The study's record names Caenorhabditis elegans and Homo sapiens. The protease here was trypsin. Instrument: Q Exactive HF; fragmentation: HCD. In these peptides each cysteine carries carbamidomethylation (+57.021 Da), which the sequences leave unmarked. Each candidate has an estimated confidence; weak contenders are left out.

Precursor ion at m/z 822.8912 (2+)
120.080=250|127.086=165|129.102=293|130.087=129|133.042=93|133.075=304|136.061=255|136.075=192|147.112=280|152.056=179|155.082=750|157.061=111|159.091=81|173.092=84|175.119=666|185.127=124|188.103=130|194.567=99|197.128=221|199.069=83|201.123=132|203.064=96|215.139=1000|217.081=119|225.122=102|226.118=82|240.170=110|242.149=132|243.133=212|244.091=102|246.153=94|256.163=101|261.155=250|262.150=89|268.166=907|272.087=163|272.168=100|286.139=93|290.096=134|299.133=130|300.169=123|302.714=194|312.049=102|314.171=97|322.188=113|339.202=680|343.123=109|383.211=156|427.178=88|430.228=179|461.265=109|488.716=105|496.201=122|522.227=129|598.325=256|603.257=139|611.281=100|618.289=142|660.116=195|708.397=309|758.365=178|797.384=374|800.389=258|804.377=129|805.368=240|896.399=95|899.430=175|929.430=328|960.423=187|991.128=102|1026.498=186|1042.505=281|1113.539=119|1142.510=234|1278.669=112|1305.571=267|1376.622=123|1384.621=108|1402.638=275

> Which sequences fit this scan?
EISDSALESDHSINK 99%

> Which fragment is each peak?
147.112 (y1 +K), 261.155 (y2 +N), 461.265 (y4 +SI), 598.325 (y5 +H), 800.389 (y7 +SD), 929.430 (y8 +E), 1042.505 (y9 +L), 1113.539 (y10 +A), 1402.638 (y13 +SDS), 758.365 (y14²⁺ +I), 243.133 (b2 +EI), 603.257 (b6), 1384.621 (b13), 129.102 (y1-H2O), 130.087 (y1-NH3), 225.122 (b2-H2O), 427.178 (b4-H2O), 215.139 (a2), 272.087 (int(SDS-H2O)), 290.096 (int(SDS)), 314.171 (int(ALE))

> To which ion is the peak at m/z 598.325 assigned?
For m/z 598.325, the assignment is y5: the last 5 residues (HSINK), charge 1+.

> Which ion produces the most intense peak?
The peak at m/z 215.139 is a2: the first 2 residues (EI), charge 1+, minus CO.

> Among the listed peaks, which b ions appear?
b2, b6 and b13.